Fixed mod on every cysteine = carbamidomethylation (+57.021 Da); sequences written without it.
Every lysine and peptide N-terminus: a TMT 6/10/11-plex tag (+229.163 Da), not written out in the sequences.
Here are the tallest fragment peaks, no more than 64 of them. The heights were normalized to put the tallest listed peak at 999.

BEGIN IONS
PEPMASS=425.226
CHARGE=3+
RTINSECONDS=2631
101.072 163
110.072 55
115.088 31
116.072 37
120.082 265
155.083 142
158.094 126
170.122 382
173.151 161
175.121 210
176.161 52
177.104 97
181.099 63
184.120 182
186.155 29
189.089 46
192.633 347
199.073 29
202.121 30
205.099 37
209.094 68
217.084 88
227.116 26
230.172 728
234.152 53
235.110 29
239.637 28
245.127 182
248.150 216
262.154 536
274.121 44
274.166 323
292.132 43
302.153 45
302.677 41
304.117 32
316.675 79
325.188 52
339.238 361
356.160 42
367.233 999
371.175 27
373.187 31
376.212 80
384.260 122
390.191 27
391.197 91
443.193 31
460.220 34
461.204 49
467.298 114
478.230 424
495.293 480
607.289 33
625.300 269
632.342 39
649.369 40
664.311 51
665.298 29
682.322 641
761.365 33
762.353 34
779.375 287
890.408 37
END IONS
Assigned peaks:
mz,ion
175.121,y1
262.154,y2
391.197,y3
478.230,y4
625.300,y5
682.322,y6
779.375,y7
390.191,y7 2+
367.233,b1
184.120,b1 2+
495.293,b2
248.150,b2 2+
649.369,b4
325.188,b4 2+
158.094,y1-NH3
245.127,y2-NH3
373.187,y3-H2O
460.220,y4-H2O
461.204,y4-NH3
607.289,y5-H2O
664.311,y6-H2O
665.298,y6-NH3
761.365,y7-H2O
762.353,y7-NH3
890.408,y8-NH3
239.637,b2-NH3 2+
632.342,b4-NH3
316.675,b4-NH3 2+
339.238,a1
467.298,a2
155.083,PG internal
177.104,GF-CO internal
189.089,SE-CO internal
199.073,SE-H2O internal
205.099,GF internal
217.084,SE internal
235.110,FS internal
274.121,GFS-H2O internal
292.132,GFS internal
302.153,PGF internal
304.117,SES internal
101.072,Imm-Q
110.072,Imm-H
120.082,Imm-F
230.172,tag ion
Peptide call: HQPGFSESR
Confidence: 99%
Molecular formula: C52[13C]4H85N16[15N]O17; Calculated mass: 1272.6414 Da; Share of listed intensity explained: 80%; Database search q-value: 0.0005; Protein: FAD dependent oxidoreductase (Dhaf_3145, B8G1B5); Location: 421-429; Measured neutral mass: 1272.656 Da; Residues whose order the peaks leave open: none

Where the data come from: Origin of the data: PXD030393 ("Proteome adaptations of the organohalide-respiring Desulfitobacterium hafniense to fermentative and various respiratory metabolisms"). This one is from Desulfitobacterium hafniense DCB-2. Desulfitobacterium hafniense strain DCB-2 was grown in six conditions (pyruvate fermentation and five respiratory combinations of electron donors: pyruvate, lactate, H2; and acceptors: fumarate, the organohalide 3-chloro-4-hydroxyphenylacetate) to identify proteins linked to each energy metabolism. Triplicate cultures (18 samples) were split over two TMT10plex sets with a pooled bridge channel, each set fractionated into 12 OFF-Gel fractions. The sample: strain: DCB-2; material: cells; extract: OFF-Gel peptide fraction; fraction: 09. Proteins were digested with trypsin. Fragmentation by HCD; spectra measured on Orbitrap Fusion Lumos.